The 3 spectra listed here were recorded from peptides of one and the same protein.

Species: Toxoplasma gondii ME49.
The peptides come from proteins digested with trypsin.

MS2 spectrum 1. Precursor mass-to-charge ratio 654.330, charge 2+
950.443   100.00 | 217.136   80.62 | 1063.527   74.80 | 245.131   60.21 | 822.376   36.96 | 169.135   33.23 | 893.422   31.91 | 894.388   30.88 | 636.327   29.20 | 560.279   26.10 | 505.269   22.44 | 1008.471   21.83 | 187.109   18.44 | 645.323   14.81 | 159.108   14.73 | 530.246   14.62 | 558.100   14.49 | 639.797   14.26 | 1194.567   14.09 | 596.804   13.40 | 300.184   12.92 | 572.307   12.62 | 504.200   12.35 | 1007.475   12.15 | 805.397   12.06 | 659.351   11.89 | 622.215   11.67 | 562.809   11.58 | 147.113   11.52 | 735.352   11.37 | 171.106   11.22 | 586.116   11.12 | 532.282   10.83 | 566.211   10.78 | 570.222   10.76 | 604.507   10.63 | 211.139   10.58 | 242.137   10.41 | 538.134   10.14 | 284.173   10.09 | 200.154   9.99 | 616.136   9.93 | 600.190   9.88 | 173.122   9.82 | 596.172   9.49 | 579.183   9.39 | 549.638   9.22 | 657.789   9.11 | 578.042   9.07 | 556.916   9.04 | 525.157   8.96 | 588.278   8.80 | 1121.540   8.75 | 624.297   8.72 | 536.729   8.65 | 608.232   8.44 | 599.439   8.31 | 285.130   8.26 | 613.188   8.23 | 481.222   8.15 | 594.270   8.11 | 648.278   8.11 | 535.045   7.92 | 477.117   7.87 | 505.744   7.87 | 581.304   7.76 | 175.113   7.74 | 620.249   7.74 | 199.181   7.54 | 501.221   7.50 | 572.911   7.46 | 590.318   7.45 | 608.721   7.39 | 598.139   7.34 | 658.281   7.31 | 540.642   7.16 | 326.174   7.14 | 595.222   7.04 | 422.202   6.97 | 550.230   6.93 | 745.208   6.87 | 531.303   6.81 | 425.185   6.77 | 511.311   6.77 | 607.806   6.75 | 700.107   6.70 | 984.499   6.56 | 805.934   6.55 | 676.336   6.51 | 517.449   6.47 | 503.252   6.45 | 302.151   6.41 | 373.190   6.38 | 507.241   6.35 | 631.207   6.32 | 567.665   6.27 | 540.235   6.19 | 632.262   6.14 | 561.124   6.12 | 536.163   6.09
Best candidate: IMIGASTETEQK
Certainty: high, 99%
Peak identities: 147.113 is y1; 217.136 is a2; 245.131 is b2; 302.151 is int. MIG; 373.190 is int. MIGA; 645.323 is precursor-H2O++; 735.352 is y6; 893.422 is y8; 950.443 is y9; 1063.527 is y10; 1194.567 is y11

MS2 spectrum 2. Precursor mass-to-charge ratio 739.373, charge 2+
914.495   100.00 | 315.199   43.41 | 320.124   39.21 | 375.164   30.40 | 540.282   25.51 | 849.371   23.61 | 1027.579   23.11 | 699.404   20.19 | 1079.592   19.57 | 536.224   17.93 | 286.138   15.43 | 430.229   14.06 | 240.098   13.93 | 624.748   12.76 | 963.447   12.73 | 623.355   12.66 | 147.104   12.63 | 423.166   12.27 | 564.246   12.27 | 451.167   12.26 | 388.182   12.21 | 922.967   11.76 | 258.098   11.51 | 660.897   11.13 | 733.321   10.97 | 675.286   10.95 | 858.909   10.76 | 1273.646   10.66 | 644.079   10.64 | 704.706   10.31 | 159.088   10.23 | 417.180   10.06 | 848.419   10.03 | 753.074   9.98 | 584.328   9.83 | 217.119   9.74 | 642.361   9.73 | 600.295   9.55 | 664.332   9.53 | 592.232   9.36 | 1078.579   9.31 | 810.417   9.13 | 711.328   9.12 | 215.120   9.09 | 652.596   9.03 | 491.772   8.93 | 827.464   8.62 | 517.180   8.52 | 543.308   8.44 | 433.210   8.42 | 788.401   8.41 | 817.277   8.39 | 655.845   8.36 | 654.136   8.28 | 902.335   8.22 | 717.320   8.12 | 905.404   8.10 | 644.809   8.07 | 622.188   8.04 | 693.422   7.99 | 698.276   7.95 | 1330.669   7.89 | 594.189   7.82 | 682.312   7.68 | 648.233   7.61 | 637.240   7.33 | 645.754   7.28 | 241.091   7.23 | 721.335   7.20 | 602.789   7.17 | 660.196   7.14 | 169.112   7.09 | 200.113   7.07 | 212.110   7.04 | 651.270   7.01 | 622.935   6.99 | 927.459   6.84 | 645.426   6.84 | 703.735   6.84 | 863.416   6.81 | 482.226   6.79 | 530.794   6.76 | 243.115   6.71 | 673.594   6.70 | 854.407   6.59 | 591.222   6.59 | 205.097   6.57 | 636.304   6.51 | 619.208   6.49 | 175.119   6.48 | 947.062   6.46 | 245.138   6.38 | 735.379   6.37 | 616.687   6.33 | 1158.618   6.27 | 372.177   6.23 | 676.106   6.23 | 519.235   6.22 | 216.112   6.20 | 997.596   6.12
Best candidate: FGDMISQGVIDPAK
Certainty: high, 99%
Peak identities: 205.097 is b2; 315.199 is y3; 320.124 is b3; 417.180 is int. GDMI; 423.166 is a4; 430.229 is y4; 451.167 is b4; 564.246 is b5; 699.404 is y7; 827.464 is y8; 914.495 is y9; 1027.579 is y10; 1158.618 is y11; 1273.646 is y12; 1330.669 is y13

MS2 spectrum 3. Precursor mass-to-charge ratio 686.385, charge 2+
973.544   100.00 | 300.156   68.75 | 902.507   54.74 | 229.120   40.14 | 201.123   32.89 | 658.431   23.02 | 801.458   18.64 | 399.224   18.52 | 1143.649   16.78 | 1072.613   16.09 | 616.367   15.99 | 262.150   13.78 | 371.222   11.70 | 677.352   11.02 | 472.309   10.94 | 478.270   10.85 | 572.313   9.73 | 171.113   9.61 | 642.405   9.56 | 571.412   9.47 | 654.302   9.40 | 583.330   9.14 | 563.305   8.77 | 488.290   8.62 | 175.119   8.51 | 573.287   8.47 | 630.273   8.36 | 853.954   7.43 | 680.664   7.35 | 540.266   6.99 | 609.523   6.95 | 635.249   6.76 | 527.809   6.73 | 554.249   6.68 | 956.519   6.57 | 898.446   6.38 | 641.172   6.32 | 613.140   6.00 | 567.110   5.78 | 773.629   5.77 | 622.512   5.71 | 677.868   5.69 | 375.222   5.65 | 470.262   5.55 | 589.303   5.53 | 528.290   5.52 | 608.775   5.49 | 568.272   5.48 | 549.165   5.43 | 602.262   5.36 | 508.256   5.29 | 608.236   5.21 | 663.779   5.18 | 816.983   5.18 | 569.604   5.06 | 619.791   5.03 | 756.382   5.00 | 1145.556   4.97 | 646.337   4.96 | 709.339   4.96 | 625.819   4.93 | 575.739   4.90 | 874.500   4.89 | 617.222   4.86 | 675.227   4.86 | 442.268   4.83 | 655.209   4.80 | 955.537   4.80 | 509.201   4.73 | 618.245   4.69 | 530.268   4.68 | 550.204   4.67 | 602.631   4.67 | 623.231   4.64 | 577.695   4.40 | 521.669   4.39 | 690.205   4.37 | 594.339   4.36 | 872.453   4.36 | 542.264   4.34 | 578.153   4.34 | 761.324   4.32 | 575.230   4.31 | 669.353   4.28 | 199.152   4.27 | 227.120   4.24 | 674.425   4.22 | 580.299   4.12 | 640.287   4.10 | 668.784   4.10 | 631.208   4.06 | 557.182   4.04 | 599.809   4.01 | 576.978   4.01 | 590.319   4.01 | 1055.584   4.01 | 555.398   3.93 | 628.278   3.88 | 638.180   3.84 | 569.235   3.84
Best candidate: DIAVATNAQLISR
Certainty: high, 99%
Peak identities: 171.113 is int. AV; 175.119 is y1; 201.123 is a2; 229.120 is b2; 262.150 is y2; 300.156 is b3; 399.224 is b4; 442.268 is a5; 470.262 is b5; 478.270 is y9-H2O++; 527.809 is y10-H2O++; 677.868 is precursor-NH3++; 756.382 is b8; 801.458 is y7; 902.507 is y8; 955.537 is y9-H2O; 956.519 is y9-NH3; 973.544 is y9; 1055.584 is y10-NH3; 1072.613 is y10; 1143.649 is y11

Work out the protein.
Chaperonin cpn60, putative (TGME49_240600, A0A125YM67).

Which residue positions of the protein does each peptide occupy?
DIAVATNAQLISR (384-396), IMIGASTETEQK (472-483), FGDMISQGVIDPAK (612-625).

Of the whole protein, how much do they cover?
They cover 39 of 667 residues (6%).